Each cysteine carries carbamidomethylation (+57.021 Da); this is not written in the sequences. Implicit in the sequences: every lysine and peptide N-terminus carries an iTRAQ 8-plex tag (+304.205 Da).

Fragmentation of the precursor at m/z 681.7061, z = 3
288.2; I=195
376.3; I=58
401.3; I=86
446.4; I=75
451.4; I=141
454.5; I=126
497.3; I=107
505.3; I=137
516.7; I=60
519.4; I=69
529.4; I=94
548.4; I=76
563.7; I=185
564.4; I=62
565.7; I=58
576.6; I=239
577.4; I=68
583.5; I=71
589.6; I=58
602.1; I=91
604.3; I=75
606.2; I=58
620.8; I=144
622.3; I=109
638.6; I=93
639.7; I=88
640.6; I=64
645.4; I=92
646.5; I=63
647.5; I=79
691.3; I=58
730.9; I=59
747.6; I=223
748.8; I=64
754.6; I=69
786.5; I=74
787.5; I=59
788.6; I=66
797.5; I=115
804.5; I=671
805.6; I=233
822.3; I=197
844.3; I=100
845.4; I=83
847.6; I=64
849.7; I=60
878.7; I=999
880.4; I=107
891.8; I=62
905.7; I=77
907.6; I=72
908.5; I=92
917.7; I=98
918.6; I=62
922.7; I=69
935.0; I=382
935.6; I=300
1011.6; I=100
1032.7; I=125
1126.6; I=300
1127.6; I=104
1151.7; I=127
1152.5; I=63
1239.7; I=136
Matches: {"TVYETLDIGW(+31.99)QLLR": 0.90}
Modified residues: dioxidation on W10
Calculated monoisotopic mass: 2042.0991 Da
Precursor mass error: -1.3 ppm
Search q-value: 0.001
Protein: V-type proton ATPase subunit B, brain isoform (Atp6v1b2, P62815)
Observed mass: 2042.096 Da
Residues the ladder does not order: T1-V2, Y3-E4, T5-L6
Peak labels:
mz,ion
288.2,y2
401.3,y3
505.3,b2
529.4,y4
563.7,b7^2+
620.8,b8^2+
747.6,y5
786.5,y6-H2O
797.5,b4
804.5,y6
805.6,y6 M+1
822.3,b11^2+
878.7,b12^2+
880.4,b5-H2O
917.7,y7
918.6,y7 M+1
935.0,b13^2+
1011.6,b6
1032.7,y8
1126.6,b7
1127.6,b7 M+1
1239.7,b8

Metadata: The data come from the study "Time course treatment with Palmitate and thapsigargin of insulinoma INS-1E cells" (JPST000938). Sample source (organism): Rattus rattus. The sample: material: INS-1E insulinoma cells; strain: INS-1E. Digested with trypsin. How were the spectra acquired? On LTQ Orbitrap Velos, using CID. Expect fragment mass errors of up to 0.5 m/z.